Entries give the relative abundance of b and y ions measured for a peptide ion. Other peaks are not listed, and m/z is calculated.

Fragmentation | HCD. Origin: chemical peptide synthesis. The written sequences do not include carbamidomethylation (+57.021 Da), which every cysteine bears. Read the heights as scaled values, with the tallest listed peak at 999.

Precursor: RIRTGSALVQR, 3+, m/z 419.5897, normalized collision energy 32
175.119 999 y1
258.169 69 y4++
303.178 344 y2
371.720 230 b7++
402.246 873 y3
428.262 815 b8++
477.796 815 b9++
494.288 103 y9++
515.330 689 y4
541.825 356 b10++
550.830 620 y10++
586.367 321 y5
673.399 103 y6
730.421 172 y7
831.468 172 y8
855.516 69 b8

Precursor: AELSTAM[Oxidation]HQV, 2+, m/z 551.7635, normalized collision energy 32
118.086 50 y1
201.087 999 b2
246.145 50 y2
314.171 130 b3
383.204 280 y3
401.203 50 b4
451.724 50 y8++
530.239 130 y4
601.276 170 y5
702.324 240 y6
789.356 649 y7
902.440 220 y8

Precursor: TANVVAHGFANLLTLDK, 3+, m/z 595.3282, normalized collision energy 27
147.113 30 y1
173.092 260 b2
262.140 50 y2
287.135 80 b3
375.224 30 y3
386.203 30 b4
476.271 100 y4
541.773 10 b11++
589.356 100 y5
614.838 150 y11++
650.356 120 y12++
699.891 310 y13++
702.440 30 y6
749.425 210 y14++
806.446 999 y15++
816.483 40 y7
841.965 190 y16++
887.520 40 y8
968.495 10 b10
1034.588 20 y9
1082.538 20 b11
1091.609 130 y10
1228.668 50 y11
1299.706 40 y12
1398.774 20 y13

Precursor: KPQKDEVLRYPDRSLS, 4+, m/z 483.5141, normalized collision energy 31
106.050 20 y1
226.155 40 b2
299.171 20 b5++
354.214 40 b3
462.267 40 y4
497.259 20 y8++
526.614 20 y13+++
553.801 190 y9++
569.300 30 y14+++
571.641 10 b14+++
577.294 20 y5
597.336 10 b5
601.651 999 y15+++
603.336 190 y10++
609.336 10 b15+++
667.857 130 y11++
674.347 30 y6
725.370 110 y12++
726.378 40 b6
789.418 160 y13++
853.447 70 y14++

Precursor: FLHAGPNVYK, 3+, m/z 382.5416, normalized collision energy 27
147.113 559 y1
199.613 30 b3++
205.126 60 y3++
261.160 30 b2
263.642 110 b5++
310.176 999 y2
310.674 290 y5++
312.169 140 b6++
339.184 50 y6++
369.190 110 b7++
398.219 460 b3
409.245 340 y3
418.724 20 b8++
443.233 559 y8++
469.256 150 b4
499.775 340 y9++
523.287 300 y4
526.277 909 b5
620.340 110 y5
677.362 130 y6
737.373 270 b7
748.399 290 y7
836.441 50 b8

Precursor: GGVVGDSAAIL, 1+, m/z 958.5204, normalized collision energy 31
214.119 789 b3
245.186 110 y2
313.187 440 b4
370.208 110 b5
485.235 280 b6
572.267 200 b7
643.305 410 b8
714.342 999 b9
827.426 220 b10

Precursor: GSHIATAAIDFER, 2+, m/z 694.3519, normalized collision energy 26
175.119 60 y1
282.120 999 b3
304.162 10 y2
395.204 529 b4
451.230 160 y3
466.241 290 b5
566.257 80 y4
567.289 100 b6
622.325 360 y11++
638.326 70 b7
665.841 30 y12++
679.341 80 y5
709.363 60 b8
750.378 190 y6
821.415 220 y7
822.447 70 b9
922.463 410 y8
937.474 20 b10
993.500 949 y9
1106.584 290 y10

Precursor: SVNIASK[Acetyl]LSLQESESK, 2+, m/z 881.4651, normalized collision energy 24
147.113 50 y1
187.108 130 b2
234.145 150 y2
301.151 709 b3
363.187 80 y3
414.235 390 b4
450.219 240 y4
485.272 260 b5
572.304 60 b6
579.262 210 y5
639.333 30 y11++
674.851 50 y12++
707.321 300 y6
731.393 50 y13++
742.409 190 b7
788.415 140 y14++
820.405 260 y7
855.493 200 b8
907.437 999 y8
942.525 70 b9
1020.521 709 y9
1055.609 30 b10
1183.668 20 b11
1190.626 300 y10
1277.658 939 y11
1312.711 50 b12
1348.695 989 y12
1461.780 110 y13
1575.822 50 y14

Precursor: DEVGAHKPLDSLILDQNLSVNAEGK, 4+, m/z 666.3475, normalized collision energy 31
147.113 20 y1
204.134 150 y2
245.077 270 b2
309.166 10 y6++
333.177 90 y3
344.145 50 b3
401.167 20 b4
404.214 90 y4
409.224 20 y8++
472.204 20 b5
518.257 290 y5
531.764 20 b10++
575.280 30 b11++
609.263 40 b6
617.325 340 y6
631.822 320 b12++
653.678 20 b18+++
688.364 480 b13++
704.357 999 y7
737.358 70 b7
744.906 140 b14++
802.420 330 b15++
817.441 170 y8
858.444 20 y16++
866.449 170 b16++
923.471 180 b17++
931.484 90 y9
947.495 20 b9
1062.521 60 b10
1131.608 20 y21++
1262.638 70 b12
1375.722 60 b13
1488.806 20 b14

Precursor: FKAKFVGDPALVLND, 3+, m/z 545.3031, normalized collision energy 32
134.045 200 y1
248.088 599 y2
276.171 120 b2
347.208 40 b3
361.172 100 y3
447.248 60 b8++
475.303 40 b4
495.774 60 b9++
531.293 889 b10++
587.835 999 b11++
622.371 50 b5
637.369 350 b12++
693.911 20 b13++
721.440 120 b6
778.461 30 b7
893.488 160 b8
1061.578 290 b10
1174.662 240 b11
1273.730 40 b12

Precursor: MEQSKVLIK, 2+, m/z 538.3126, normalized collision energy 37
147.113 999 y1
260.197 240 y2
261.090 360 b2
373.281 200 y3
389.149 160 b3
472.349 170 y4
472.792 70 y8++
476.181 110 b4
600.444 110 y5
604.276 60 b5
687.476 320 y6
703.344 180 b6
816.428 210 b7
944.578 140 y8

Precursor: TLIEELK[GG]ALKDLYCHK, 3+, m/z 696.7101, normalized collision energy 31
147.113 30 y1
215.139 460 b2
284.172 50 y2
328.223 40 b3
444.202 40 y3
457.266 20 b4
482.239 30 y7++
538.781 10 y8++
574.300 30 y9++
586.308 10 b5
607.266 40 y4
695.369 100 y10++
699.392 10 b6
720.350 50 y5
751.911 120 y11++
816.432 240 y12++
835.377 70 y6
880.954 649 y13++
937.496 999 y14++
963.472 50 y7
994.038 40 y15++
1076.556 40 y8
1147.593 40 y9
1389.731 10 y10

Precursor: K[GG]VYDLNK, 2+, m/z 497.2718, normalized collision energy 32
147.113 210 y1
261.156 250 y2
342.214 170 b2
374.240 250 y3
489.267 200 y4
505.277 80 b3
620.304 90 b4
652.330 999 y5
733.388 120 b5
751.398 300 y6
847.431 30 b6